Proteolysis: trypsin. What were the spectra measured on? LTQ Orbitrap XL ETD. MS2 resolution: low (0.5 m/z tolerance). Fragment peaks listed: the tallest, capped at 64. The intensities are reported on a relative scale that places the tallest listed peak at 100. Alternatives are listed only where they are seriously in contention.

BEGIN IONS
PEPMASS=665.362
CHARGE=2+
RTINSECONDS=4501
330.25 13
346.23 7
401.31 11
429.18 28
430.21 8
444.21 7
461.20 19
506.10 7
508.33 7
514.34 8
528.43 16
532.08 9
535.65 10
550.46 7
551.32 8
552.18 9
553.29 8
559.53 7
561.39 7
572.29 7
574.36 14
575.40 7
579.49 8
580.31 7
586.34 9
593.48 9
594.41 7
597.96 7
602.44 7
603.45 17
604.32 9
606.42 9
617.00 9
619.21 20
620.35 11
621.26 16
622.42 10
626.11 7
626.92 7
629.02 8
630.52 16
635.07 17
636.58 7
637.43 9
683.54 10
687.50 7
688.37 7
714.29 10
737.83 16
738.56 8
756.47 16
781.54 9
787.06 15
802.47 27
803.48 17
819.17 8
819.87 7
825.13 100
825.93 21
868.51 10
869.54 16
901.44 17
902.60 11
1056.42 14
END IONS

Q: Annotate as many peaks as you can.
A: b3 = 330.25, y3 = 346.23, a4 = 401.31, b4 = 429.18, b4 isotope = 430.21, y4-NH3 = 444.21, y4 = 461.20, b5 = 528.43, y5 = 574.36, y5 isotope = 575.40, y6 = 687.50, b7 = 756.47, y7 = 802.47, y7 isotope = 803.48, b8 = 869.54, y8 = 901.44, y8 isotope = 902.60

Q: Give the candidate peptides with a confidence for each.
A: [Delta:H(2)C(2)]-VGFVVDIIDGNR
Certainty: 0.85
Alternative assignments: none

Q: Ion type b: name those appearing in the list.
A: b3, b4, b5, b7 and b8.

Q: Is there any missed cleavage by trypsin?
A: Missed sites: 0.

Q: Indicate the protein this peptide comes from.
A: Putative 60S ribosomal protein L14 (C4B63_49g162, A0A2V2V4S0), residues 24 to 35.